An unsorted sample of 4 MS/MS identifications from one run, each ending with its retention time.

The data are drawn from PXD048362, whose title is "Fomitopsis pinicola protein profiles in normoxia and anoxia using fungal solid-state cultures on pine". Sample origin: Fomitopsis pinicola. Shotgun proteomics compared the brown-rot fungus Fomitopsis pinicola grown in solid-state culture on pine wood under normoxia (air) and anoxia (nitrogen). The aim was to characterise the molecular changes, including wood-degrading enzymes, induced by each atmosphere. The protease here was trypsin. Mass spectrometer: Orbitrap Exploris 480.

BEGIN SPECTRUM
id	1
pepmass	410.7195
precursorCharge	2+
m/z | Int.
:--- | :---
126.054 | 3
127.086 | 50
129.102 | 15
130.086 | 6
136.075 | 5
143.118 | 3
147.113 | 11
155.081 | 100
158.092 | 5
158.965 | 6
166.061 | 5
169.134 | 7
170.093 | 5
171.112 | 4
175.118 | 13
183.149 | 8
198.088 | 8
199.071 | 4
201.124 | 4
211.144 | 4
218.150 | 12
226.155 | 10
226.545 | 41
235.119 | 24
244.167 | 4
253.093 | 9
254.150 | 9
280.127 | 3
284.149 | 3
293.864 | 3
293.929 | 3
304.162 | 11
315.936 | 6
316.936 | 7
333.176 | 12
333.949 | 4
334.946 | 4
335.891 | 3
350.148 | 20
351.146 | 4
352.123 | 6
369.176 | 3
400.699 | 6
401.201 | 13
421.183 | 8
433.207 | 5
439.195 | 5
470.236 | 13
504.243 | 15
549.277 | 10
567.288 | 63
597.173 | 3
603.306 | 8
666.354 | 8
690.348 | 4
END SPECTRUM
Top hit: GPVPHDAK, probability 99%
Peak identities: 155.081: b2 | 567.288: y5 | 127.086: a2 | 235.119: int PH | 350.148: int PHD | 129.102: y1-H2O | 470.236: y4 | 333.176: y3 | 218.150: y2 | 147.113: y1 | 226.155: a3 | 549.277: y5-H2O | 254.150: b3 | 253.093: int HD | 421.183: int PHDA | 666.354: y6 | 130.086: y1-NH3 | 201.124: y2-NH3 | 284.149: y5^2
Recorded at 21.4 min

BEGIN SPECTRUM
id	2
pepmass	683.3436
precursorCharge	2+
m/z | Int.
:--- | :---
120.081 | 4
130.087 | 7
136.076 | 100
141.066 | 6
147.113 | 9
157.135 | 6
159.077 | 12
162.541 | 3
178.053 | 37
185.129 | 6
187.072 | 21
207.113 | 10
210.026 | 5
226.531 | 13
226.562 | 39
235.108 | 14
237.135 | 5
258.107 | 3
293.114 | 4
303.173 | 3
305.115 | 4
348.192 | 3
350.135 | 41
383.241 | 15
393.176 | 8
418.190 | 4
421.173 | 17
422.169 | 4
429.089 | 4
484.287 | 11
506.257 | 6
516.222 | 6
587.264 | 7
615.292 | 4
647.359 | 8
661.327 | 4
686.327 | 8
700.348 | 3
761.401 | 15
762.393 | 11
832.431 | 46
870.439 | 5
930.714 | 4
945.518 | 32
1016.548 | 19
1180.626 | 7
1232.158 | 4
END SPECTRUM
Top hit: GEYALANYTHVK, probability 99%
Peak identities: 136.076: imm. Y | 832.431: y7 | 350.135: b3 | 945.518: y8 | 187.072: b2 | 1016.548: y9 | 421.173: b4 | 761.401: y6 | 383.241: y3 | 235.108: int YA | 159.077: a2 | 484.287: y4 | 207.113: int YA-CO | 147.113: y1 | 647.359: y5 | 393.176: a4 | 130.087: y1-NH3 | 185.129: int AL | 157.135: int AL-CO | 516.222: int NYTH | 237.135: int HV | 293.114: int EY | 348.192: int YAL
Recorded at 53.6 min

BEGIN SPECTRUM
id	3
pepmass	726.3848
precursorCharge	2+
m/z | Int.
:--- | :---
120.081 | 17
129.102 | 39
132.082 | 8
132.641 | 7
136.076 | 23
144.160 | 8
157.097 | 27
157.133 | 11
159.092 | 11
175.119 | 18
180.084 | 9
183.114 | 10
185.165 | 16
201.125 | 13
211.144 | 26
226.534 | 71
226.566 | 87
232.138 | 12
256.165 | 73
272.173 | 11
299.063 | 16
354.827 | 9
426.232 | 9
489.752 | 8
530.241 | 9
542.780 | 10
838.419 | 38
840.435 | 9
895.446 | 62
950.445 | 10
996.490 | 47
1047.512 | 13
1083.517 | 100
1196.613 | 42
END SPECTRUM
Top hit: GVVISTGPNTFFGR, probability 99%
Peak identities: 1083.517: y10 | 256.165: b3 | 895.446: y8 | 996.490: y9 | 1196.613: y11 | 129.102: a2 | 838.419: y7 | 157.097: b2 | 175.119: y1 | 120.081: imm. F | 201.125: int IS | 232.138: y2 | 183.114: int IS-H2O
Recorded at 69.0 min

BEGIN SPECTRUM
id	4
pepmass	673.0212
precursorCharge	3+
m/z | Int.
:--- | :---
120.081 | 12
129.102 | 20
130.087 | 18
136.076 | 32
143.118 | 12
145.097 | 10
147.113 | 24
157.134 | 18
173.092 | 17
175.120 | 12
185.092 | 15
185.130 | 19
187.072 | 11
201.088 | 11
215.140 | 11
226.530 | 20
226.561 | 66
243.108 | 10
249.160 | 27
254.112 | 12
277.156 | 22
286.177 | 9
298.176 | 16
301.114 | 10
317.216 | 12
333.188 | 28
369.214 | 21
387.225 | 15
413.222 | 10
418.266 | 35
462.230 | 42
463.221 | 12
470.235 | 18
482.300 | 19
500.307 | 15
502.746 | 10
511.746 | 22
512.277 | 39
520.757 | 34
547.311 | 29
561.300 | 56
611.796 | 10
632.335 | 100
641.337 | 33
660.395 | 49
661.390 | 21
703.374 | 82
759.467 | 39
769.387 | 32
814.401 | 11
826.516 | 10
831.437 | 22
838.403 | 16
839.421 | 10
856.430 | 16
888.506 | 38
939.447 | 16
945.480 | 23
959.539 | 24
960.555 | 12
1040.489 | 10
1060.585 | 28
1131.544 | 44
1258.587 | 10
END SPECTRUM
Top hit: PPAFVEQSTTAEVLETGIK, probability 99%
Peak identities: 660.395: y6 | 759.467: y7 | 512.277: b5 | 888.506: y8 | 418.266: y4 | 641.337: b6 | 769.387: b7 | 547.311: y5 | 1060.585: y10 | 147.113: y1 | 959.539: y9 | 129.102: y1-H2O | 130.087: y1-NH3 | 939.447: b9-H2O | 856.430: b8 | 838.403: b8-H2O | 120.081: imm. F | 317.216: y3 | 413.222: b4 | 1040.489: b10-H2O | 1258.587: b12
Recorded at 74.3 min